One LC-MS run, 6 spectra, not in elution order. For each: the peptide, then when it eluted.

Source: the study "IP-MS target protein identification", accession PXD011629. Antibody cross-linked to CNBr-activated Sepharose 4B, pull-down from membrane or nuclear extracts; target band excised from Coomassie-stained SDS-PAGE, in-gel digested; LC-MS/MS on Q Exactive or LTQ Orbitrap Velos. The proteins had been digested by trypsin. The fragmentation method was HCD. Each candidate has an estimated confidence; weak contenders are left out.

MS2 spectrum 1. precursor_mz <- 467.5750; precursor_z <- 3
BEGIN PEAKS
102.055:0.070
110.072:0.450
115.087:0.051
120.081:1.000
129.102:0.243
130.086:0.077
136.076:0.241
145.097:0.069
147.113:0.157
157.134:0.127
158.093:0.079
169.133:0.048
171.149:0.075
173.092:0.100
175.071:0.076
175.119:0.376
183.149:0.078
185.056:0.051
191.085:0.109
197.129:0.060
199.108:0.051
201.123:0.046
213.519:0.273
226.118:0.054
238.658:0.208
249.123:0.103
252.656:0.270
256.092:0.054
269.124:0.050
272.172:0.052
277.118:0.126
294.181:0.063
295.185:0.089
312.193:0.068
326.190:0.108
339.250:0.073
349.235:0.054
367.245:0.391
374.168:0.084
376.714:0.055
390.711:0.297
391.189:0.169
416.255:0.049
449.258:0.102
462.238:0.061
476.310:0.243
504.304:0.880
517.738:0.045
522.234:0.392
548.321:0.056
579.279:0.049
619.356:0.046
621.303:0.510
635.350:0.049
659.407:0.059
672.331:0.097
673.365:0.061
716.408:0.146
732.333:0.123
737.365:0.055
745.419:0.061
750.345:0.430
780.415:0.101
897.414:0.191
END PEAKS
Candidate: RPLHFEVMSER
Confidence: secure, 99%
Matched peaks:
BEGIN PEAKS
102.055:0.070 = imm. E
110.072:0.450 = imm. H
115.087:0.051 = ?
120.081:1.000 = imm. F
129.102:0.243 = ?
130.086:0.077 = ?
136.076:0.241 = ?
145.097:0.069 = ?
147.113:0.157 = ?
157.134:0.127 = ?
158.093:0.079 = y1-NH3+
169.133:0.048 = ?
171.149:0.075 = ?
173.092:0.100 = ?
175.071:0.076 = ?
175.119:0.376 = y1+
183.149:0.078 = ?
185.056:0.051 = ?
191.085:0.109 = ?
197.129:0.060 = ?
199.108:0.051 = ?
201.123:0.046 = ?
213.519:0.273 = ?
226.118:0.054 = ?
238.658:0.208 = ?
249.123:0.103 = int(FE-CO)
252.656:0.270 = b4++
256.092:0.054 = ?
269.124:0.050 = ?
272.172:0.052 = ?
277.118:0.126 = int(FE)
294.181:0.063 = ?
295.185:0.089 = ?
312.193:0.068 = ?
326.190:0.108 = b5++
339.250:0.073 = a3+
349.235:0.054 = b3-H2O+
367.245:0.391 = b3+
374.168:0.084 = y3-NH3+
376.714:0.055 = ?
390.711:0.297 = b6++
391.189:0.169 = ?
416.255:0.049 = ?
449.258:0.102 = ?
462.238:0.061 = ?
476.310:0.243 = a4+
504.304:0.880 = b4+
517.738:0.045 = y8++
522.234:0.392 = y4+
548.321:0.056 = ?
579.279:0.049 = ?
619.356:0.046 = ?
621.303:0.510 = y5+
635.350:0.049 = ?
659.407:0.059 = ?
672.331:0.097 = ?
673.365:0.061 = ?
716.408:0.146 = ?
732.333:0.123 = y6-H2O+
737.365:0.055 = ?
745.419:0.061 = ?
750.345:0.430 = y6+
780.415:0.101 = b6+
897.414:0.191 = y7+
END PEAKS
RT (min): 32.6

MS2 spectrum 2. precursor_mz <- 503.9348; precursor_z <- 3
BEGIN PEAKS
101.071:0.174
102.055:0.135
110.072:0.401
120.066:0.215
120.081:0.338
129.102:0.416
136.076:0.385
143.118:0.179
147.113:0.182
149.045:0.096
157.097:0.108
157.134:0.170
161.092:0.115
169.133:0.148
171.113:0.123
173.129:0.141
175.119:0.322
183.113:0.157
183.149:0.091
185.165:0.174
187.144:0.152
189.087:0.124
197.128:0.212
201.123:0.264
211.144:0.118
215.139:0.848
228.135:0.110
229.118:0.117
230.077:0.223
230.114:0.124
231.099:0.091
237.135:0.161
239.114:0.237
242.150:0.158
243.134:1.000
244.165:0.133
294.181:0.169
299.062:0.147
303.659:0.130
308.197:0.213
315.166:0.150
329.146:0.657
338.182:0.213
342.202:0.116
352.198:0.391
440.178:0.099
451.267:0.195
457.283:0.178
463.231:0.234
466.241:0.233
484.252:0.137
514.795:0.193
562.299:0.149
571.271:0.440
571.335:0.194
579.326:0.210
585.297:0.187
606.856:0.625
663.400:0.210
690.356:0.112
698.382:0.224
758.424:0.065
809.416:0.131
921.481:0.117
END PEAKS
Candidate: LEVGGDIQLTHVQT
Confidence: secure, 99%
Matched peaks:
BEGIN PEAKS
101.071:0.174 = imm. Q
102.055:0.135 = y1-H2O+
110.072:0.401 = imm. H
120.066:0.215 = y1+
120.081:0.338 = ?
129.102:0.416 = ?
136.076:0.385 = ?
143.118:0.179 = ?
147.113:0.182 = ?
149.045:0.096 = ?
157.097:0.108 = ?
157.134:0.170 = ?
161.092:0.115 = ?
169.133:0.148 = ?
171.113:0.123 = ?
173.129:0.141 = ?
175.119:0.322 = ?
183.113:0.157 = ?
183.149:0.091 = ?
185.165:0.174 = ?
187.144:0.152 = ?
189.087:0.124 = ?
197.128:0.212 = ?
201.123:0.264 = ?
211.144:0.118 = ?
215.139:0.848 = a2+
228.135:0.110 = ?
229.118:0.117 = ?
230.077:0.223 = int(GGD)
230.114:0.124 = y2-H2O+
231.099:0.091 = y2-NH3+
237.135:0.161 = ?
239.114:0.237 = ?
242.150:0.158 = ?
243.134:1.000 = b2+
244.165:0.133 = ?
294.181:0.169 = ?
299.062:0.147 = ?
303.659:0.130 = ?
308.197:0.213 = ?
315.166:0.150 = ?
329.146:0.657 = int(VGGD)
338.182:0.213 = int(THV)
342.202:0.116 = b3+
352.198:0.391 = int(LTH)
440.178:0.099 = ?
451.267:0.195 = int(LTHV)
457.283:0.178 = ?
463.231:0.234 = ?
466.241:0.233 = y4-H2O+
484.252:0.137 = y4+
514.795:0.193 = ?
562.299:0.149 = ?
571.271:0.440 = b6+
571.335:0.194 = ?
579.326:0.210 = ?
585.297:0.187 = y5+
606.856:0.625 = ?
663.400:0.210 = ?
690.356:0.112 = ?
698.382:0.224 = y6+
758.424:0.065 = ?
809.416:0.131 = y7-NH3+
921.481:0.117 = ?
END PEAKS
RT (min): 43.5

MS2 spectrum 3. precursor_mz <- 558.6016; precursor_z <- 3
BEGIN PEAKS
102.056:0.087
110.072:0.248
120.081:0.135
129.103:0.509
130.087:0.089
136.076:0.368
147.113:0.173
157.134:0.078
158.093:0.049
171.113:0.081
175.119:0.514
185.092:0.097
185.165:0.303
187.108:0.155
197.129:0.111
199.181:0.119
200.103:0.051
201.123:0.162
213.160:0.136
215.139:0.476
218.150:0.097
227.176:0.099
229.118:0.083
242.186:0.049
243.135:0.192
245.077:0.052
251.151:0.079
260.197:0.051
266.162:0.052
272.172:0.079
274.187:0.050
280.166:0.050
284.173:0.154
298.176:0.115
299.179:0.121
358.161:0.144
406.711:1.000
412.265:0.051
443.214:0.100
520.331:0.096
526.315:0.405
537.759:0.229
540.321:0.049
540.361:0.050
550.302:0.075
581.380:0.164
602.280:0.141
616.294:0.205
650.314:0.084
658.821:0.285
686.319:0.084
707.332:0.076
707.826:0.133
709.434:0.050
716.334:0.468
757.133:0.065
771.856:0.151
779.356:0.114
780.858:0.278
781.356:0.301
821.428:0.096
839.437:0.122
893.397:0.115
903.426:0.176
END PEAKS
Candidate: LEDLEFDHEQSRR
Confidence: secure, 99%
Matched peaks:
BEGIN PEAKS
102.056:0.087 = imm. E
110.072:0.248 = imm. H
120.081:0.135 = imm. F
129.103:0.509 = ?
130.087:0.089 = ?
136.076:0.368 = ?
147.113:0.173 = ?
157.134:0.078 = ?
158.093:0.049 = y1-NH3+
171.113:0.081 = ?
175.119:0.514 = y1+
185.092:0.097 = ?
185.165:0.303 = ?
187.108:0.155 = ?
197.129:0.111 = ?
199.181:0.119 = ?
200.103:0.051 = ?
201.123:0.162 = int(DL-CO)
213.160:0.136 = ?
215.139:0.476 = a2+
218.150:0.097 = ?
227.176:0.099 = ?
229.118:0.083 = int(DL)
242.186:0.049 = ?
243.135:0.192 = b2+
245.077:0.052 = int(ED)
251.151:0.079 = ?
260.197:0.051 = ?
266.162:0.052 = ?
272.172:0.079 = ?
274.187:0.050 = ?
280.166:0.050 = ?
284.173:0.154 = ?
298.176:0.115 = ?
299.179:0.121 = ?
358.161:0.144 = b3+
406.711:1.000 = y6++
412.265:0.051 = ?
443.214:0.100 = ?
520.331:0.096 = ?
526.315:0.405 = ?
537.759:0.229 = y8++
540.321:0.049 = ?
540.361:0.050 = ?
550.302:0.075 = ?
581.380:0.164 = ?
602.280:0.141 = y9++
616.294:0.205 = ?
650.314:0.084 = y10-NH3++
658.821:0.285 = y10++
686.319:0.084 = ?
707.332:0.076 = y11-H2O++
707.826:0.133 = y11-NH3++
709.434:0.050 = ?
716.334:0.468 = y11++
757.133:0.065 = ?
771.856:0.151 = y12-H2O++
779.356:0.114 = ?
780.858:0.278 = y12++
781.356:0.301 = y12++ 13C
821.428:0.096 = ?
839.437:0.122 = ?
893.397:0.115 = ?
903.426:0.176 = ?
END PEAKS
RT (min): 29.4

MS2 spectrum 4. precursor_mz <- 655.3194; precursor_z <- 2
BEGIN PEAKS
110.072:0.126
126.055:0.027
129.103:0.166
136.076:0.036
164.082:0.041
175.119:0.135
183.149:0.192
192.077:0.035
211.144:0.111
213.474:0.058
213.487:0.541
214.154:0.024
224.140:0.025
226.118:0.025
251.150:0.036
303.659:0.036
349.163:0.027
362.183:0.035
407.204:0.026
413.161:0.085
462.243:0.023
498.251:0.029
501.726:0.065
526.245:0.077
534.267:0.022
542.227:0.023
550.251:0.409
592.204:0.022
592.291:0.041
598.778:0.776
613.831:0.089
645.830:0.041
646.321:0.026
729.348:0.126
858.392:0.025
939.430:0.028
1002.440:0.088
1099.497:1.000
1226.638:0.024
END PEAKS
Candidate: LPPGSEHC[+57.0215]SGIR
Confidence: secure, 99%
Matched peaks:
BEGIN PEAKS
110.072:0.126 = imm. H
126.055:0.027 = ?
129.103:0.166 = ?
136.076:0.036 = ?
164.082:0.041 = ?
175.119:0.135 = y1+
183.149:0.192 = a2+
192.077:0.035 = ?
211.144:0.111 = b2+
213.474:0.058 = ?
213.487:0.541 = ?
214.154:0.024 = ?
224.140:0.025 = ?
226.118:0.025 = ?
251.150:0.036 = ?
303.659:0.036 = ?
349.163:0.027 = ?
362.183:0.035 = ?
407.204:0.026 = ?
413.161:0.085 = ?
462.243:0.023 = ?
498.251:0.029 = ?
501.726:0.065 = y9++
526.245:0.077 = ?
534.267:0.022 = ?
542.227:0.023 = ?
550.251:0.409 = y10++
592.204:0.022 = ?
592.291:0.041 = y5+
598.778:0.776 = y11++
613.831:0.089 = ?
645.830:0.041 = ?
646.321:0.026 = precursor-H2O++
729.348:0.126 = y6+
858.392:0.025 = y7+
939.430:0.028 = ?
1002.440:0.088 = y9+
1099.497:1.000 = y10+
1226.638:0.024 = ?
END PEAKS
RT (min): 22.8

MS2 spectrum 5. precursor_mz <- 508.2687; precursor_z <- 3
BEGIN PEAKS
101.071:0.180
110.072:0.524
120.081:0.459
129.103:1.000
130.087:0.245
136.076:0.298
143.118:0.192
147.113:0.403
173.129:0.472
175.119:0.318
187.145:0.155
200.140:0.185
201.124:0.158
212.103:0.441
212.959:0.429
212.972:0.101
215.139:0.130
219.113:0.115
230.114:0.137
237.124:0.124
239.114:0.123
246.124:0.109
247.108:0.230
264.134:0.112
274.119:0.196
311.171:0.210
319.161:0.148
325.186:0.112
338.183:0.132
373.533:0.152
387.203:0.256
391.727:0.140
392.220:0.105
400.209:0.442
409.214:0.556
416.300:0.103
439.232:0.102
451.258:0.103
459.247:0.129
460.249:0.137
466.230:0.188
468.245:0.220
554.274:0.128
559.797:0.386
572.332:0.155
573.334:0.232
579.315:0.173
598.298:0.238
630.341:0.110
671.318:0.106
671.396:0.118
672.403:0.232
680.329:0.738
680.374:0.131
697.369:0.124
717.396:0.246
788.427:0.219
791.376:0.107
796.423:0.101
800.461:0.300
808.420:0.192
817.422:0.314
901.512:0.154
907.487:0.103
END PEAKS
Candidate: QYLPNVKPDSSFK
Confidence: secure, 99%
Matched peaks:
BEGIN PEAKS
101.071:0.180 = a1+
110.072:0.524 = ?
120.081:0.459 = imm. F
129.103:1.000 = y1-H2O+
130.087:0.245 = y1-NH3+
136.076:0.298 = imm. Y
143.118:0.192 = ?
147.113:0.403 = y1+
173.129:0.472 = ?
175.119:0.318 = ?
187.145:0.155 = ?
200.140:0.185 = ?
201.124:0.158 = ?
212.103:0.441 = ?
212.959:0.429 = ?
212.972:0.101 = ?
215.139:0.130 = ?
219.113:0.115 = ?
230.114:0.137 = ?
237.124:0.124 = ?
239.114:0.123 = ?
246.124:0.109 = ?
247.108:0.230 = ?
264.134:0.112 = a2+
274.119:0.196 = b2-H2O+
311.171:0.210 = int(PNV)
319.161:0.148 = ?
325.186:0.112 = int(LPN)
338.183:0.132 = ?
373.533:0.152 = y10+++
387.203:0.256 = b3-H2O+
391.727:0.140 = ?
392.220:0.105 = ?
400.209:0.442 = ?
409.214:0.556 = ?
416.300:0.103 = ?
439.232:0.102 = ?
451.258:0.103 = ?
459.247:0.129 = ?
460.249:0.137 = ?
466.230:0.188 = ?
468.245:0.220 = y4+
554.274:0.128 = ?
559.797:0.386 = y10++
572.332:0.155 = ?
573.334:0.232 = ?
579.315:0.173 = ?
598.298:0.238 = b5-H2O+
630.341:0.110 = ?
671.318:0.106 = ?
671.396:0.118 = ?
672.403:0.232 = ?
680.329:0.738 = y6+
680.374:0.131 = ?
697.369:0.124 = b6-H2O+
717.396:0.246 = ?
788.427:0.219 = ?
791.376:0.107 = ?
796.423:0.101 = ?
800.461:0.300 = ?
808.420:0.192 = y7+
817.422:0.314 = ?
901.512:0.154 = ?
907.487:0.103 = y8+
END PEAKS
RT (min): 35.3

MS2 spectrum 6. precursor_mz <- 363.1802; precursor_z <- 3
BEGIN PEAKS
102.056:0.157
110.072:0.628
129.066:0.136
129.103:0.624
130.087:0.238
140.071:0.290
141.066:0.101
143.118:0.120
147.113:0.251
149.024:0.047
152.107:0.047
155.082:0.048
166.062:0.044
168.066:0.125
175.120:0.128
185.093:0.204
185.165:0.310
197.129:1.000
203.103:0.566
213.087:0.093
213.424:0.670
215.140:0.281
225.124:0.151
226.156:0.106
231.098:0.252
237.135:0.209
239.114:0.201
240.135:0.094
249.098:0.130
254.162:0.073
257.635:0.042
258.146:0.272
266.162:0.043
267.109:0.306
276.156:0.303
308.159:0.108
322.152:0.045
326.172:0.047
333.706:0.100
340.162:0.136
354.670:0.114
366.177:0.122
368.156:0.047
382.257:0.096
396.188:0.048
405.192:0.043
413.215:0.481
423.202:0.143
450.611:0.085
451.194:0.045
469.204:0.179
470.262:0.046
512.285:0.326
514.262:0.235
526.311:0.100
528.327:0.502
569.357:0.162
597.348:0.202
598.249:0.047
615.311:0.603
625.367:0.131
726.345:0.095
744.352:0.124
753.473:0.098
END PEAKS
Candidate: ELTETTHEK
Confidence: secure, 99%
Matched peaks:
BEGIN PEAKS
102.056:0.157 = a1+
110.072:0.628 = imm. H
129.066:0.136 = ?
129.103:0.624 = y1-H2O+
130.087:0.238 = y1-NH3+
140.071:0.290 = ?
141.066:0.101 = ?
143.118:0.120 = ?
147.113:0.251 = y1+
149.024:0.047 = ?
152.107:0.047 = ?
155.082:0.048 = ?
166.062:0.044 = ?
168.066:0.125 = ?
175.120:0.128 = ?
185.093:0.204 = ?
185.165:0.310 = ?
197.129:1.000 = ?
203.103:0.566 = ?
213.087:0.093 = ?
213.424:0.670 = ?
215.140:0.281 = a2+
225.124:0.151 = b2-H2O+
226.156:0.106 = ?
231.098:0.252 = ?
237.135:0.209 = ?
239.114:0.201 = ?
240.135:0.094 = ?
249.098:0.130 = ?
254.162:0.073 = ?
257.635:0.042 = y4++
258.146:0.272 = y2-H2O+
266.162:0.043 = ?
267.109:0.306 = ?
276.156:0.303 = y2+
308.159:0.108 = y5++
322.152:0.045 = int(TTH-H2O)
326.172:0.047 = b3-H2O+
333.706:0.100 = ?
340.162:0.136 = int(TTH)
354.670:0.114 = ?
366.177:0.122 = ?
368.156:0.047 = int(THE)
382.257:0.096 = ?
396.188:0.048 = y3-NH3+
405.192:0.043 = ?
413.215:0.481 = y3+
423.202:0.143 = y7++
450.611:0.085 = ?
451.194:0.045 = ?
469.204:0.179 = int(ETTH)
470.262:0.046 = ?
512.285:0.326 = ?
514.262:0.235 = y4+
526.311:0.100 = ?
528.327:0.502 = ?
569.357:0.162 = ?
597.348:0.202 = ?
598.249:0.047 = ?
615.311:0.603 = y5+
625.367:0.131 = ?
726.345:0.095 = y6-H2O+
744.352:0.124 = y6+
753.473:0.098 = ?
END PEAKS
RT (min): 20.0